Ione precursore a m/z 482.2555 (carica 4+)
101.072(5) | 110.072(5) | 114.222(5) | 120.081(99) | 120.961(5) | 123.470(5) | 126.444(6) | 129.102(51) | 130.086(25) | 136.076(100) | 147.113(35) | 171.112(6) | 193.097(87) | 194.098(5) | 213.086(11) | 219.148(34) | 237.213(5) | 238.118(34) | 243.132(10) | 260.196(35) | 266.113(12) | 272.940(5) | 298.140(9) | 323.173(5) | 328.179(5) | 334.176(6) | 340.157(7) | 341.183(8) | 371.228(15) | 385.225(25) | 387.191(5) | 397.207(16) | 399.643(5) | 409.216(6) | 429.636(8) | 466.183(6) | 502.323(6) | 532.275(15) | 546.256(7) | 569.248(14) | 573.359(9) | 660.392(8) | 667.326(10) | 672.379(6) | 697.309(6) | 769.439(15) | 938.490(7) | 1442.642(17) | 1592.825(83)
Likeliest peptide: IGYPDKWKDYSALELK [0.99]
Precursor error: -0.3 ppm
Share of listed intensity explained: 44%
Backbone bonds with an ion: 9 of 15
Protein's organism: Flavobacterium johnsoniae
Precursor neutral mass: 1924.993 Da
Annotated peaks: y1 at 147.113, y2 at 260.196, y4 at 502.323, y5 at 573.359, y6 at 660.392, y8 at 938.490, y13 at 1592.825, b2 at 171.112, b3 at 334.176, b5 at 546.256, y1-H2O at 129.102, y1-NH3 at 130.086, y3-H2O at 371.228, int. PDK at 341.183, immonium Y at 136.076

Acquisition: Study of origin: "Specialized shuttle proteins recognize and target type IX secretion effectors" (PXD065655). Biological source: Flavobacterium johnsoniae. Sample details: strain: CJ1827 (streptomycin-resistant derivative of ATCC 17061); material: cell lysate; medium: Casitone Yeast Extract (CYE); extract: anti-GFP co-immunoprecipitation after DSSO cross-linking. Peptides were produced with trypsin as the protease. Run on Q Exactive Plus. Where isotope peaks gave a fragment's charge, it was converted to its singly charged m/z.